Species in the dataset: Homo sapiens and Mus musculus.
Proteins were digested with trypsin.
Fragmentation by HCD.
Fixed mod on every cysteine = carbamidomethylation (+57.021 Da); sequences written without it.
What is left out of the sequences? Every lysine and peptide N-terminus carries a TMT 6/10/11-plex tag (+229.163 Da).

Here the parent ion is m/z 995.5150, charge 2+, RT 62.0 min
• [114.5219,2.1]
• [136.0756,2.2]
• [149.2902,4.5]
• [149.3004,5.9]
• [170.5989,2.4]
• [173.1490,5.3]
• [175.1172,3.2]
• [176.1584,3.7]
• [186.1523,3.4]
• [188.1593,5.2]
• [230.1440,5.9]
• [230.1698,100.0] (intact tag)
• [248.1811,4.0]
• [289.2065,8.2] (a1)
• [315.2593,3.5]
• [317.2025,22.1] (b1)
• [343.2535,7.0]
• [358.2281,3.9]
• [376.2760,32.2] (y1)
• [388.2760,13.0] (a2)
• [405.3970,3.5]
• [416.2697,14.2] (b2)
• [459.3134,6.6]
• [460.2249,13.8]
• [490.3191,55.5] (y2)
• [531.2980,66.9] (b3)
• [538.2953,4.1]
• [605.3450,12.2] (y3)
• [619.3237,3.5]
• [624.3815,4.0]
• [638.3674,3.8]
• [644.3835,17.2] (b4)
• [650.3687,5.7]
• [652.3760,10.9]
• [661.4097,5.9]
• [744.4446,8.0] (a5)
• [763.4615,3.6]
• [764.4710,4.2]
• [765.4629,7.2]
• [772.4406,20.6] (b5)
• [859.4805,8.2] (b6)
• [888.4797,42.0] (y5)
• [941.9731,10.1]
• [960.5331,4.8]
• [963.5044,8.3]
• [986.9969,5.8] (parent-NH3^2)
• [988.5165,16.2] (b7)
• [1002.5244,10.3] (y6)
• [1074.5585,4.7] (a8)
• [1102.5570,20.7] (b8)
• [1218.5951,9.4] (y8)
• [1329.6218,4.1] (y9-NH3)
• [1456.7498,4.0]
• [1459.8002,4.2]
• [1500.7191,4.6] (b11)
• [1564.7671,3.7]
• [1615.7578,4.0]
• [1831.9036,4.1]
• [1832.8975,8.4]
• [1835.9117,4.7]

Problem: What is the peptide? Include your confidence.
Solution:
1) SVDLQSENPWDNK (99%)